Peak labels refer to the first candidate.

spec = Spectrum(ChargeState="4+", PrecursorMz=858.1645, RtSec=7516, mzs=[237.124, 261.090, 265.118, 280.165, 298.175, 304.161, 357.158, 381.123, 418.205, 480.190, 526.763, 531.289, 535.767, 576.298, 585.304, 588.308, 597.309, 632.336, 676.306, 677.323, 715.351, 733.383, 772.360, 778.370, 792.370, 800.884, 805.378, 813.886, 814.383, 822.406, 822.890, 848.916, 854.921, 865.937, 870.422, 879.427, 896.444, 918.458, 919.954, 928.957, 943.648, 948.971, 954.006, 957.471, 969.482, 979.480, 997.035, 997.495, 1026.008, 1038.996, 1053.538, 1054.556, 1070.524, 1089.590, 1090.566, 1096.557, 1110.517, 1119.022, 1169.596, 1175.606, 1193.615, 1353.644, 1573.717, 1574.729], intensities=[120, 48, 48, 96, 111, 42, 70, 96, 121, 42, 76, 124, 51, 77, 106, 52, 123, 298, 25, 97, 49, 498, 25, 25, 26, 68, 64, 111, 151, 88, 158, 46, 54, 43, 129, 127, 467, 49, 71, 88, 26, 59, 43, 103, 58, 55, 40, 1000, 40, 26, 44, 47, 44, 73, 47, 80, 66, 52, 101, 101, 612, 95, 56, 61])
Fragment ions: 304.161: y2 +ER, 418.205: y3 +N, 531.289: y4 +L, 632.336: y5 +T, 733.383: y6 +T, 896.444: y7 +Y, 997.495: y8 +T, 1096.557: y9 +V, 1193.615: y10 +P, 597.309: y10++, 1353.644: y11 +C(+57.02), 677.323: y11++, 1573.717: y13 +GY, 822.406: b7, 969.482: b8 +F, 1070.524: b9 +T, 535.767: b9++, 1169.596: b10 +V, 585.304: b10++, 715.351: b12++ +ME, 772.360: b13++ +N, 822.890: b14++ +T, 879.427: b15++ +L, 928.957: b16++ +V, 957.471: b17++ +G, 1038.996: b18++ +Y, 1119.022: b19++ +C(+57.02), 979.480: y8-H2O, 1175.606: y10-H2O, 588.308: y10-H2O++, 778.370: y13-H2O++, 805.378: b7-NH3, 526.763: b9-H2O++, 576.298: b10-H2O++, 813.886: b14-H2O++, 814.383: b14-NH3++, 870.422: b15-H2O++, 919.954: b16-H2O++, 948.971: b17-NH3++, 1110.517: b19-NH3++, 237.124: internal-TY-CO, 261.090: internal-ME, 265.118: internal-TY, 280.165: internal-PVT-H2O, 298.175: internal-PVT, 357.158: internal-C(+57.02)PV, 381.123: internal-GYC(+57.02), 480.190: internal-VGYC(+57.02), 1574.729: y13 13C
Top candidate: (+26.02)-TKHENSVFTVMENTLVGYC(+57.02)PVTYTTLNER
Posterior probability: 45%
Neutral mass: 3428.629 Da

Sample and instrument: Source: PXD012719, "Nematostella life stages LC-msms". Organism of origin: Nematostella vectensis. Proteolysis: trypsin. The fragmentation method was HCD, and the measurements were made on Q Exactive.